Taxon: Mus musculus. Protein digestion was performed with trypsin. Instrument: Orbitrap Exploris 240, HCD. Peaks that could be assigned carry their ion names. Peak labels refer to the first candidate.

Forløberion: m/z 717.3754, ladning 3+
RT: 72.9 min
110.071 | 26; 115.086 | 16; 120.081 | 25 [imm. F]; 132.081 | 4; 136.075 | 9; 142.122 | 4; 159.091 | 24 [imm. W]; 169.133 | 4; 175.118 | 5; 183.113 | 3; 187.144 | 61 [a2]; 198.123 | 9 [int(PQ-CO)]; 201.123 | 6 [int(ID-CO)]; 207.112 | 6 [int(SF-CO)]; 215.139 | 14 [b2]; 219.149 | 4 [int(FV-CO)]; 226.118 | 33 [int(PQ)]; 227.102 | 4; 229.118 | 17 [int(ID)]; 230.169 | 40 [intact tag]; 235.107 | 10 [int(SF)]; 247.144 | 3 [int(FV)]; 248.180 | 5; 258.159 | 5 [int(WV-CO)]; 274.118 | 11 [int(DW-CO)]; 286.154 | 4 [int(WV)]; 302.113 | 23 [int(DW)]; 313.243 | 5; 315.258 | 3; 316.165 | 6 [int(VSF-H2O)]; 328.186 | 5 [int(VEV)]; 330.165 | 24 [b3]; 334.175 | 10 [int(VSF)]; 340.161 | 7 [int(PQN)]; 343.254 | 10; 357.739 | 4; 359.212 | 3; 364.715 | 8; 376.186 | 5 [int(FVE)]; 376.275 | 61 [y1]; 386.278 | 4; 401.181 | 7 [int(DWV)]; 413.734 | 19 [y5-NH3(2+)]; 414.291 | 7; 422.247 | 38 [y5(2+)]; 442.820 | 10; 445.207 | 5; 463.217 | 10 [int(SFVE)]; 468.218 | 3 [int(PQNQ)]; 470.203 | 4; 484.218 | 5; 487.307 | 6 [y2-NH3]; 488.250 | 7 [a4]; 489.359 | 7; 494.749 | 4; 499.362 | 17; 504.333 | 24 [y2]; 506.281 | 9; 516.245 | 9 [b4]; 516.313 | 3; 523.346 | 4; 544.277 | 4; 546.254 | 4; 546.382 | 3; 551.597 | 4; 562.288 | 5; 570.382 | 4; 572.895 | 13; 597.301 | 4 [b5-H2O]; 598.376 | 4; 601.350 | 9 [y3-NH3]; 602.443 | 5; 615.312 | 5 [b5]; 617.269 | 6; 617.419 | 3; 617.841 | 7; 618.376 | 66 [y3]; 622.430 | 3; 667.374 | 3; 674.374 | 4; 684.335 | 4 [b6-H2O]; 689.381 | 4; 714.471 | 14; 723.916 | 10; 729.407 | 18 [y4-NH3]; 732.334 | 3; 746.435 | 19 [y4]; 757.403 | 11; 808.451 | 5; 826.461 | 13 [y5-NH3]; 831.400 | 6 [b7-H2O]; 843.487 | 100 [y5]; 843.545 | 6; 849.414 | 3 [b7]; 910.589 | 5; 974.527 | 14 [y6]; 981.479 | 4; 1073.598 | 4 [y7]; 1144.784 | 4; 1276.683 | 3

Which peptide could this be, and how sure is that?
TIDWVSFVEVMPQNQK(tmt) (0.99)